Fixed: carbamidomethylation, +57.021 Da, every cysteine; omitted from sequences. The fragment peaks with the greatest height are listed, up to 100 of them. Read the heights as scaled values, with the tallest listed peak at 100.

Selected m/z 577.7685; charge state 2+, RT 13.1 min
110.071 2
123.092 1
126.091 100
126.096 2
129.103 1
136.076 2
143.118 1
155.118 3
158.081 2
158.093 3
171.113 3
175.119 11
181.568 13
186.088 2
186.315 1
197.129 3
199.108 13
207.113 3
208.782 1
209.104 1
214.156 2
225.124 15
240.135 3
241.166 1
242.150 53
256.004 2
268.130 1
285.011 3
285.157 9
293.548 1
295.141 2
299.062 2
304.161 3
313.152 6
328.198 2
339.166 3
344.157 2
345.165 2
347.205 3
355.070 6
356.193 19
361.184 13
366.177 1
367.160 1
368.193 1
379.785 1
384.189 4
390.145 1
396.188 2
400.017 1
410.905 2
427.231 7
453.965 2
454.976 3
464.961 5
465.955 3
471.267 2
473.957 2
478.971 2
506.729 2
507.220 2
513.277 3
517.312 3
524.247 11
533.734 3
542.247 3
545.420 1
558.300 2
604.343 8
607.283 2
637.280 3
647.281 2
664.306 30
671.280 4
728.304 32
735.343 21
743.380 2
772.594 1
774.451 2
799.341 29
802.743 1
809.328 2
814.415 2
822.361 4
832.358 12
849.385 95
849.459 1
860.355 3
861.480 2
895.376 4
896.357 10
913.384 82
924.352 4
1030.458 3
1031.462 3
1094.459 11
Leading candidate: AK(ac)NAGM(ox)YGER
Conf.: secure, 99%
Modifications: acetylation on K2 and oxidation on M6
Molecular formula: C47H75N15O17S
Monoisotopic mass: 1153.5186 Da
Mass error: +3.3 ppm
Intensity explained: 75%
Cleavages seen: 9 of 9
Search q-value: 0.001
Protein: Aspartate aminotransferase, cytoplasmic (AAT2, P23542)
Species: Saccharomyces cerevisiae
Termini: one end was not made by the enzyme
Order not shown by the fragments: none
What each peak is:
126.091: K(ac)-NH3 immonium
136.076: Y immonium
143.118: K(ac) immonium
158.093: y1-NH3
175.119: y1
186.088: int NA
214.156: a2
225.124: b2-NH3
242.150: b2
285.157: int K(ac)N
304.161: y2
328.198: a3
339.166: b3-NH3
344.157: y3-NH3
356.193: b3
361.184: y3
390.145: int NAGM(ox)
427.231: b4
507.220: y4-NH3
524.247: y4
533.734: y9-NH3++
542.247: y9++
607.283: y5-CH4SO
664.306: y6-CH4SO
671.280: y5
728.304: y6
735.343: y7-CH4SO
799.341: y7
849.385: y8-CH4SO
895.376: y8-H2O
896.357: y8-NH3
913.384: y8

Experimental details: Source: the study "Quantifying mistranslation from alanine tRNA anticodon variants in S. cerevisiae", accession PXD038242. The sample originates from Saccharomyces cerevisiae. Sample conditions: material: cells; medium: medium lacking leucine and uracil. Digested with trypsin. Instrument: Orbitrap Eclipse, HCD.